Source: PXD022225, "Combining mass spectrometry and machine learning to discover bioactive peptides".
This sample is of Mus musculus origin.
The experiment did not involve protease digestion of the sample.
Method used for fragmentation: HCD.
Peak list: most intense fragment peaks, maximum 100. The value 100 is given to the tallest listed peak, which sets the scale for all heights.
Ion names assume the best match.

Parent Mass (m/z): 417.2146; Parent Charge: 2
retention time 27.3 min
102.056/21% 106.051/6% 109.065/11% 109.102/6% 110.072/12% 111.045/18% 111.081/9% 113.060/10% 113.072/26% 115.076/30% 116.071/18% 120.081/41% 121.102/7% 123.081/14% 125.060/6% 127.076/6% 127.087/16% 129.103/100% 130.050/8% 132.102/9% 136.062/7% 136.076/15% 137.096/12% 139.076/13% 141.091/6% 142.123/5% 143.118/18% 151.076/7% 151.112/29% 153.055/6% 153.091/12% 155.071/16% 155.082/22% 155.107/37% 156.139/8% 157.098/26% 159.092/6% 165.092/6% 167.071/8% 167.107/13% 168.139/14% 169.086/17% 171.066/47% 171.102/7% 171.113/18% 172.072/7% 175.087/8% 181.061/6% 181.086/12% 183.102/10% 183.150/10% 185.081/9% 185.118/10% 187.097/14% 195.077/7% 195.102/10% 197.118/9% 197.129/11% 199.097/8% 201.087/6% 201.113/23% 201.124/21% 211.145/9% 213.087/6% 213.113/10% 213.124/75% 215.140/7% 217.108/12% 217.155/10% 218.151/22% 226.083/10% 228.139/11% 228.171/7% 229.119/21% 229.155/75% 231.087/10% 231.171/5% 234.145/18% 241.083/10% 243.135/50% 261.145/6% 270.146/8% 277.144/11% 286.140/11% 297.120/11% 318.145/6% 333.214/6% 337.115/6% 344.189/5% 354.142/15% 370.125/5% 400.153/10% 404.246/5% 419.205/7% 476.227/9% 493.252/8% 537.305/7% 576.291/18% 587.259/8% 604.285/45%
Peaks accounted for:
106.051,y(1)
120.081,imm(F)
226.083,b(2)
234.145,y(2)
297.120,b(3)
333.214,y(3)
337.115,b(4)-NH3
354.142,b(4)
537.305,y(5)
Sequence: [Gln->pyro-Glu]-QNAGFVKS
Confidence: 0.85
Next best: anything else (0.15)
Formula: C37H56N10O12 | Monoisotopic mass: 832.4079 Da | Error: +8.1 ppm | Intensity explained: 8% | Backbone bonds with an ion: 6 of 7 | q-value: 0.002